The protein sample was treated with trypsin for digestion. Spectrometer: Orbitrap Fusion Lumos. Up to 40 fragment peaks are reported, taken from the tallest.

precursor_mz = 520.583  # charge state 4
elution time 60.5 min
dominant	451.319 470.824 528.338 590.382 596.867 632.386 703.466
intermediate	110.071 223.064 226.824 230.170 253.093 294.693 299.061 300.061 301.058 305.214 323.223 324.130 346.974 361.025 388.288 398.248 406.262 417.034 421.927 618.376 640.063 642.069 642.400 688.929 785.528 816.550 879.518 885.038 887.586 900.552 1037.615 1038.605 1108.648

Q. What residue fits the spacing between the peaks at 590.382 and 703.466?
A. A gap of 113.084 fits leucine or isoleucine (L/I), residue mass 113.084.

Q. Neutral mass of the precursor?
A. 2078.303 Da. Working: subtract the proton mass 1.00728 from the m/z, then multiply by 4.

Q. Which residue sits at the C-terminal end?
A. Lysine, written K.

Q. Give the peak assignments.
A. 451.319 (y1 +K[TMTpro]) | 470.824 (y3^2 +GK[TMTpro]) | 528.338 (y4^2 +D) | 596.867 (y5^2 +H) | 398.248 (y5^3) | 632.386 (y6^2 +A) | 421.927 (y6^3) | 688.929 (y7^2 +I) | 406.262 (b1 +[TMTpro]-T) | 590.382 (b3 +LA) | 703.466 (b4 +L) | 816.550 (b5 +I) | 887.586 (b6 +A) | 253.093 (int(HD)) | 324.130 (int(AHD)) | 110.071 (Imm-H) | 305.214 (cleaved tag)

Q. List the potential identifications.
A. [TMTpro]-TLALIAHDGK[TMTpro]K[TMTpro] [firm]

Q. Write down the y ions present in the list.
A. y1, y3, y4, y5, y6 and y7.